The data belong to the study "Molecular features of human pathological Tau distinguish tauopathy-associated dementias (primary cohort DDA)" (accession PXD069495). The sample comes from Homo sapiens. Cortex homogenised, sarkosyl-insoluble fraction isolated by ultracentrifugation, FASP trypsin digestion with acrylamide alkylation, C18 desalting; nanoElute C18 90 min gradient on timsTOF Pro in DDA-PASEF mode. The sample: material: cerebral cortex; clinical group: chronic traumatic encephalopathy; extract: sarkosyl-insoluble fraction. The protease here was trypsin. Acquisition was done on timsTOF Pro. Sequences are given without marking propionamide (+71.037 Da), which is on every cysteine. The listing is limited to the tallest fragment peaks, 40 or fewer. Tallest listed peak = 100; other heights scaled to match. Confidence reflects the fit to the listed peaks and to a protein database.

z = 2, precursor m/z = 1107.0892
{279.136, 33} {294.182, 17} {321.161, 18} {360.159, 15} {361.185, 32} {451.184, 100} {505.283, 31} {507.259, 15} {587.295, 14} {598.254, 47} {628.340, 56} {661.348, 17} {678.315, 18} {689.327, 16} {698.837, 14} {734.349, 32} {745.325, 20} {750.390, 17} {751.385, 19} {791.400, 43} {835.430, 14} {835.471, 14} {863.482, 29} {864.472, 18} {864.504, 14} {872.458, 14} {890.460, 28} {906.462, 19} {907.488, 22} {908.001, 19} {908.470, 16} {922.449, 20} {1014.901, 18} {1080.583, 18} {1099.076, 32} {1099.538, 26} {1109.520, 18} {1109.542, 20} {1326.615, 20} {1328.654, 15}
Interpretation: LGANSGLHIIIFDEIDAICK
Estimated confidence: probable, 90%
Close rivals: -
Molecular formula: C99H161N25O30S
Share of listed intensity explained: 13%
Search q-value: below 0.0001
Source protein: Vesicle-fusing ATPase (NSF, P46459)
Residues: 316-335
Species: Homo sapiens
Residues whose order the peaks leave open: L1-H8, I10-D16, C19-K20
Peak annotations: 321.161: y2 +CK | 505.283: y4 +AI | 750.390: b8 | 863.482: b9 +I | 890.460: b17^2+